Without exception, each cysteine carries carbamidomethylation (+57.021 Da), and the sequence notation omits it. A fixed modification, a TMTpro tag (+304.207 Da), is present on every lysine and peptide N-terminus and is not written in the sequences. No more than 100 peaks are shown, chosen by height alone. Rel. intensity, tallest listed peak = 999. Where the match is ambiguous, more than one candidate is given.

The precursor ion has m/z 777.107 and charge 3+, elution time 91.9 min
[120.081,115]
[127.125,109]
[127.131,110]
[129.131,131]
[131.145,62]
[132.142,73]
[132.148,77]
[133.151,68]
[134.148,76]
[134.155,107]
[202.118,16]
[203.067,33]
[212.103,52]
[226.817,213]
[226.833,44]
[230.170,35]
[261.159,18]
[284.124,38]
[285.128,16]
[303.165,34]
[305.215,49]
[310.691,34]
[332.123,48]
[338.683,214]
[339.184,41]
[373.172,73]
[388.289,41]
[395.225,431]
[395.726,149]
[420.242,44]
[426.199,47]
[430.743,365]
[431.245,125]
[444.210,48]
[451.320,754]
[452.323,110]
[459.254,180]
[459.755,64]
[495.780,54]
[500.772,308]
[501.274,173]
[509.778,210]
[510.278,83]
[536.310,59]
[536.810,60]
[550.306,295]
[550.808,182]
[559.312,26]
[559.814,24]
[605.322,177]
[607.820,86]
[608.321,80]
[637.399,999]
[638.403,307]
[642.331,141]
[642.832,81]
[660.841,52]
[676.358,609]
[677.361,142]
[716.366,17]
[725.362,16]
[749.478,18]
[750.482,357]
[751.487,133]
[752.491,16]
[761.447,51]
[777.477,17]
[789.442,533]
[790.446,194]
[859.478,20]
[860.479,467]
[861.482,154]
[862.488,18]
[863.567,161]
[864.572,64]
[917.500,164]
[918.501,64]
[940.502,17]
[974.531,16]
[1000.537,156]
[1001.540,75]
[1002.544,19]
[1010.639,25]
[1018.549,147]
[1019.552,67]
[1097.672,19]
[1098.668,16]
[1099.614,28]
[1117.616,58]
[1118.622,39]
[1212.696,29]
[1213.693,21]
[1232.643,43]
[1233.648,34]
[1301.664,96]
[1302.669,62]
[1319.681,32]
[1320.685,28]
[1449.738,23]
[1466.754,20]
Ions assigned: y1 at 451.32; y2 at 637.40; y3 at 750.48; y4 at 863.57; y5 at 1010.64; y6 at 1097.67; y7 at 1212.70; b1 at 420.24; b3 at 605.32; b4 at 676.36; b5 at 789.44; b6 at 860.48; b7 at 917.50; b8 at 1018.55; b9 at 1117.62; b10 at 1232.64; b11 at 1319.68; b12 at 1466.75; y2-NH3 2+ at 310.69; b2-H2O at 459.25; b8-H2O at 1000.54; b9-H2O at 1099.61; b11-H2O at 1301.66; a5 at 761.45; int. DS at 203.07; int. FL at 261.16; int. GTVD at 373.17; Imm-F at 120.08; tag ion at 305.22; tag reporter at 127.13; tag reporter at 127.13; tag reporter at 129.13; tag reporter at 131.15; tag reporter at 132.14; tag reporter at 132.15; tag reporter at 133.15; tag reporter at 134.15; tag reporter at 134.16; y1 M+1 at 452.32; y2 M+1 at 638.40; b4 M+1 at 677.36; y3 M+1 at 751.49; y3 M+2 at 752.49; b5 M+1 at 790.45; b6 M+1 at 861.48; b6 M+2 at 862.49; y4 M+1 at 864.57; b7 M+1 at 918.50; b8-H2O M+1 at 1001.54; b8-H2O M+2 at 1002.54; b8 M+1 at 1019.55; y6 M+1 at 1098.67; b9 M+1 at 1118.62; y7 M+1 at 1213.69; b10 M+1 at 1233.65; b11-H2O M+1 at 1302.67; b11 M+1 at 1320.69
Proposed sequence: DGQALAGTVDSFLLWK
Confidence: 99%
Alternatives: -
PTMs: only the fixed ones; Chemical formula: C95[13C]14H171N21[15N]4O30; Monoisotopic mass: 2328.2975 Da; Matched intensity: 66%; Observed mass: 2328.299 Da; Residues the ladder does not order: G2-Q3

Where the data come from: The analysed material came from Bdellovibrio bacteriovorus HD100. Experimental condition: strain: HD100 and K-12 MG1655; material: cell pellet; genotype: wild type; medium: Ca/HEPES buffer. The protein sample was treated with trypsin for digestion. MS/MS acquired on Orbitrap Fusion Lumos.